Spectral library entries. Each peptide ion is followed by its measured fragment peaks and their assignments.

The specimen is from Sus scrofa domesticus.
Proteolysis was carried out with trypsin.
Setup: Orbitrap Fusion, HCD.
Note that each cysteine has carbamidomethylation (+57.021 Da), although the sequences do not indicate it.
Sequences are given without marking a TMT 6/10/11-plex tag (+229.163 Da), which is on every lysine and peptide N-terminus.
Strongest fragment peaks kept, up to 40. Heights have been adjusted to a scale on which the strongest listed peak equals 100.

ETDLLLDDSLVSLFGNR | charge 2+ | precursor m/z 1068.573
120.081, 24 (imm. F)
136.076, 13
138.055, 18
169.133, 13
173.486, 16
173.496, 96
175.119, 26 (y1)
183.149, 15
226.118, 11
227.102, 10
230.170, 95 (cleaved tag)
248.181, 32
331.218, 18 (a1)
343.253, 9
359.213, 27 (b1)
376.276, 48
414.298, 10
473.329, 10
476.225, 11 (y4-NH3)
489.359, 12
505.319, 12
575.287, 100 (b3)
643.398, 10
688.372, 42 (b4)
714.436, 10
715.432, 14
801.454, 30 (b5)
860.418, 10
914.542, 14 (b6)
948.532, 9
989.463, 22
992.550, 44 (y9)
1026.528, 15
1029.563, 17 (b7)
1059.569, 14 (parent-H2O++)
1102.546, 17
1107.581, 26 (y10)
1135.609, 10
1222.606, 10 (y11)
1336.693, 11
Reliability: confident

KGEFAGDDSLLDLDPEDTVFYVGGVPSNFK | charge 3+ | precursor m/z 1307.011
136.075, 8 (imm. Y)
138.055, 15
173.489, 38
173.498, 32
186.076, 4
204.087, 9
227.102, 8 (int. PE)
230.170, 32 (cleaved tag)
248.180, 8
342.130, 20 (int. DPE)
376.276, 26 (y1)
387.249, 5 (b3++)
411.240, 5 (y5++)
425.166, 8
514.246, 5
523.342, 8 (y2)
543.187, 5
582.327, 21 (b7++)
587.428, 7 (b1)
639.840, 32 (b8++)
674.352, 8 (b9-H2O++)
683.356, 17 (b9++)
689.313, 5 (int. PEDTVF)
725.899, 9
730.892, 5 (b10-H2O++)
739.898, 20 (b10++)
773.491, 6 (b3)
796.443, 5 (b11++)
796.941, 12
821.471, 100 (y5)
853.953, 41 (b12++)
910.490, 8 (b13++)
920.543, 6
959.002, 8 (b14-H2O++)
968.007, 42 (b14++)
1030.115, 5
1034.581, 33 (y8)
1133.653, 9 (y9)
1163.659, 5
1180.113, 5
Reliability: confident

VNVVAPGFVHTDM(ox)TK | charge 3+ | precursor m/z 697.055
110.071, 51 (imm. H)
120.081, 15 (imm. F)
136.076, 28
141.102, 10
149.557, 11
169.097, 12
175.119, 19
230.170, 82 (cleaved tag)
248.181, 100
329.239, 12 (b1)
372.244, 10
376.276, 63 (y1)
443.281, 11 (b2)
447.313, 15
448.246, 13
515.341, 9
518.350, 13
540.334, 25
542.312, 10
542.350, 20 (b3)
560.361, 16 (y3-CH4SO)
641.418, 35 (b4)
646.408, 9
664.907, 12
665.412, 13
675.387, 18 (y4-CH4SO)
708.424, 17
712.455, 52 (b5)
730.392, 12
731.395, 13
776.434, 32 (y5-CH4SO)
815.445, 13
840.430, 9 (y5)
866.529, 16 (b7)
900.482, 16
913.493, 15 (y6-CH4SO)
928.528, 10
1013.593, 17 (b8)
1030.589, 15
1112.665, 13 (b9)
Reliability: confident